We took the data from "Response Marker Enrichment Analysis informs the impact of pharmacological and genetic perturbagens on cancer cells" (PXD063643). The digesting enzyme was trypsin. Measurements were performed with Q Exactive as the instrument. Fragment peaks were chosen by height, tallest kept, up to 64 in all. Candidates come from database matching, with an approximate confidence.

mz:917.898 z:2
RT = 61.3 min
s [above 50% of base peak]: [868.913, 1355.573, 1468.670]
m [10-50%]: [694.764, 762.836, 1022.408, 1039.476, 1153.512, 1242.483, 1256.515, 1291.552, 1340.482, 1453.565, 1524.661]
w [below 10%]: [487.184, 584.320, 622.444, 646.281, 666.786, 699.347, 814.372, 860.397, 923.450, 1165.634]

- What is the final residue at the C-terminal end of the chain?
  L/I = leucine or isoleucine.

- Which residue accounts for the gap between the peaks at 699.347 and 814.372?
  The step is 115.025; aspartate (D) has residue mass 115.027 and matches it.

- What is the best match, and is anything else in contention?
  LVSFHDDS[Phospho]DEDLLHI
Chance of being right: 99%

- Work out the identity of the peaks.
  1468.67  b13-H3PO4
868.91  precursor-H3PO4²⁺
1355.57  b12-H3PO4
1153.51  y10-H3PO4
1242.48  b11-H3PO4
1453.57  b12
762.84  y13-H3PO4²⁺
1340.48  b11
1524.66  y13-H3PO4
694.76  y11²⁺
923.45  y8-H3PO4
699.35  b6
584.32  b5
814.37  b7

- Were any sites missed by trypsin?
  Missed cleavages: none.